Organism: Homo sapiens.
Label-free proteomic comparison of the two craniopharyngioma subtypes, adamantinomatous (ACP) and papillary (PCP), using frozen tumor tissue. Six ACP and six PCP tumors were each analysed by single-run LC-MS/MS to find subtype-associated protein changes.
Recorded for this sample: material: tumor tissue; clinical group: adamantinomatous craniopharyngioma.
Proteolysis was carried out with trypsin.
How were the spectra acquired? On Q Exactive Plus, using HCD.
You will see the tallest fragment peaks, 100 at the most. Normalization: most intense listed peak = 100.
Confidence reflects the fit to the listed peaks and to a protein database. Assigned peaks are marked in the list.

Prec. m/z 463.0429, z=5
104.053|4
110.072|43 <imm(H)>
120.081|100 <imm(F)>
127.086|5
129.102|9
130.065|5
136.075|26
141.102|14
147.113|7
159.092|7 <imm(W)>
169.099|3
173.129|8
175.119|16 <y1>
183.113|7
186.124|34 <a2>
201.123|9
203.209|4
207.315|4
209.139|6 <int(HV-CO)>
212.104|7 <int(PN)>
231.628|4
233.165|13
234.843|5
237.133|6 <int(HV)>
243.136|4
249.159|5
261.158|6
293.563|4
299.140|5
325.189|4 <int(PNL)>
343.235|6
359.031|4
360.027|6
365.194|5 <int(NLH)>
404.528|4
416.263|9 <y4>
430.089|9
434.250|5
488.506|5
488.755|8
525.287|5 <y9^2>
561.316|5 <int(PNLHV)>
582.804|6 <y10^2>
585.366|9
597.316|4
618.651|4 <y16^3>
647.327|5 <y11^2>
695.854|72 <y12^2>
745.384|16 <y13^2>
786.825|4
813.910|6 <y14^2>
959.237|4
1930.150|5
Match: NVFPNLHVPEDRPGWHGAIR (90%)
Molecular formula: C105H155N33O27 | Calculated monoisotopic mass: 2310.1770 Da | Precursor error: +0.5 ppm | Backbone bonds with an ion: 9 of 19 | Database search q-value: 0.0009 | Protein's organism: Homo sapiens | Measured neutral mass: 2310.178 Da | Stretches of unproven order: N1-P4, N5-L6, R12-H16, G17-I19